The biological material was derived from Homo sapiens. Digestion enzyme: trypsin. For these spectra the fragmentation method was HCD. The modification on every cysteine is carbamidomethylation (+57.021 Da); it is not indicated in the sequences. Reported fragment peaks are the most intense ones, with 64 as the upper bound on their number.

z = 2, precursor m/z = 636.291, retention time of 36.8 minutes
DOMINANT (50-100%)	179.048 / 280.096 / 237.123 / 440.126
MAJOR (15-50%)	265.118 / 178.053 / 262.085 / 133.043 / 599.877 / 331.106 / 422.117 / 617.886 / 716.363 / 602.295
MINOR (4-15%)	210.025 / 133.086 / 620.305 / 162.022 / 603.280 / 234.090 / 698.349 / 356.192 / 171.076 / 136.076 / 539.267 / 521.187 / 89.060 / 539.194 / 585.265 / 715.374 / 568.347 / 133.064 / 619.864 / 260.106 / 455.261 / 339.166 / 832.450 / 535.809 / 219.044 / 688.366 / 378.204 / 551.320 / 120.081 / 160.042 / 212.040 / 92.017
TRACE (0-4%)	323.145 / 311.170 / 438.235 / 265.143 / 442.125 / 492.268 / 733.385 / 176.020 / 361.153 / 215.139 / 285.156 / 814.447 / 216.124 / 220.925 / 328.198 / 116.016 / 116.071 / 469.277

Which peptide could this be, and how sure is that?
TYLGNALVCTC
Reliability: firm

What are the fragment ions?
133.043 -> imm(C(cam)); 136.076 -> imm(Y); 179.048 -> y1; 237.123 -> a2; 260.106 -> internal VC; 262.085 -> y2-H2O; 265.118 -> b2; 280.096 -> y2; 285.156 -> internal LGN; 356.192 -> internal LGNA; 361.153 -> internal VCT; 378.204 -> b3; 422.117 -> y3-H2O; 440.126 -> y3; 521.187 -> y4-H2O; 539.194 -> y4; 602.295 -> b6-H2O; 603.280 -> b6-NH3; 620.305 -> b6; 715.374 -> b7-H2O; 716.363 -> b7-NH3; 733.385 -> b7; 814.447 -> b8-H2O; 832.450 -> b8

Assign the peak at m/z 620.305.
The signal at m/z 620.305 is annotated b6: the first 6 residues (TYLGNA), charge 1+.

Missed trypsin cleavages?
No missed sites.

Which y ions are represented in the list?
y1, y2, y3 and y4.

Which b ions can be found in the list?
b2, b3, b6, b7 and b8.